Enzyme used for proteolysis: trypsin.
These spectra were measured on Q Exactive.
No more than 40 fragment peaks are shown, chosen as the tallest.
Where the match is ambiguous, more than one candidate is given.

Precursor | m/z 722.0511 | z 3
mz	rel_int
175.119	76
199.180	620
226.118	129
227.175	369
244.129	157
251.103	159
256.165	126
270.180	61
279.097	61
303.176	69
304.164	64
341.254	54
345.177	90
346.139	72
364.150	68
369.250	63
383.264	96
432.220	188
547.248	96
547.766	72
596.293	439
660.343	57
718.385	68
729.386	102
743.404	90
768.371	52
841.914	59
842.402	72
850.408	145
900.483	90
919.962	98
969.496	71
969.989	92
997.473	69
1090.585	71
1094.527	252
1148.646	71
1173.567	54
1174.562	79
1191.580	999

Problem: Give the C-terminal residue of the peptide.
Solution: R = arginine.

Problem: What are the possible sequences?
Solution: LIVGVFTDKPPFGFVN[Deamidated]EAGR - 99%

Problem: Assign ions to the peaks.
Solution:
1191.580  y11
199.180  a2
596.293  y11^2
227.175  b2
1094.527  y10
432.220  y4
244.129  DK internal
850.408  y8
256.165  VGV internal
919.962  y17^2
547.248  y5
383.264  b4
969.989  y18^2 13C
345.177  TDK internal
1174.562  y11-NH3
175.119  y1
547.766  y10^2
346.139  FTD-H2O internal
969.496  y18^2
997.473  y9
303.176  y3
364.150  FTD internal
304.164  GVF internal
369.250  IVGV internal
270.180  IVG internal
841.914  y15^2
660.343  y12^2
1173.567  y11-H2O
768.371  y14^2

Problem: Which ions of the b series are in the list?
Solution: b2 and b4.

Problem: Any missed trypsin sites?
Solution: Missed sites: 0.

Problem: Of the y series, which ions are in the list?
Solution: y1, y3, y4, y5, y8, y9, y10, y11, y12, y14, y15, y17 and y18.

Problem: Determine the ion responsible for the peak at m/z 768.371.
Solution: What appears at m/z 768.371 is y14^2, namely the last 14 residues (TDKPPFGFVNEAGR), charge 2+.